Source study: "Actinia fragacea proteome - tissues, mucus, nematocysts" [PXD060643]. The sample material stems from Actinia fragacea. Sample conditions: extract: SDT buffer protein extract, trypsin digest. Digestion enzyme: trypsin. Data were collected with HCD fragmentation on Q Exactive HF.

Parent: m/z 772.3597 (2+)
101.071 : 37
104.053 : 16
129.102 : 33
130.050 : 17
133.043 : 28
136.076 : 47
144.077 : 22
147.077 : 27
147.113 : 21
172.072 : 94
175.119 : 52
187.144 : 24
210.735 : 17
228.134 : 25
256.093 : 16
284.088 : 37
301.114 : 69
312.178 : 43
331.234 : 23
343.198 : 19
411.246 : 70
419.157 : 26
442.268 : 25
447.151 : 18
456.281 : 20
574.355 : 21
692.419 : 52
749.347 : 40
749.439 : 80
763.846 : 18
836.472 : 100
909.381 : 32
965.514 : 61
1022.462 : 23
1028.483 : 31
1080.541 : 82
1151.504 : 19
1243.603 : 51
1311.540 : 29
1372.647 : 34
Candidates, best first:
1) (carb)-QEYDESGPAIVHR [fair]
Labelled peaks:
- 101.071: imm Q
- 136.076: imm Y
- 144.077: a(1)
- 172.072: b(1)
- 175.119: y(1)
- 284.088: b(2)-NH3
- 301.114: b(2)
- 312.178: y(2)
- 411.246: y(3)
- 447.151: b(3)-NH3
- 692.419: y(6)
- 749.439: y(7)
- 763.846: parent-NH3++
- 836.472: y(8)
- 965.514: y(9)
- 1080.541: y(10)
- 1243.603: y(11)
- 1372.647: y(12)